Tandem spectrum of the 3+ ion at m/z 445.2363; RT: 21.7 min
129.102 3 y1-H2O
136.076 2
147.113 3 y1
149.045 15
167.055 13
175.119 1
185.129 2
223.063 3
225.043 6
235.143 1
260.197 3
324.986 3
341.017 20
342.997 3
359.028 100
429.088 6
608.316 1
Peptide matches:
1) LSDAGDKIASQTK: 60%

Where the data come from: The proteins were cleaved with trypsin. The mass spectrometer was Q Exactive HF.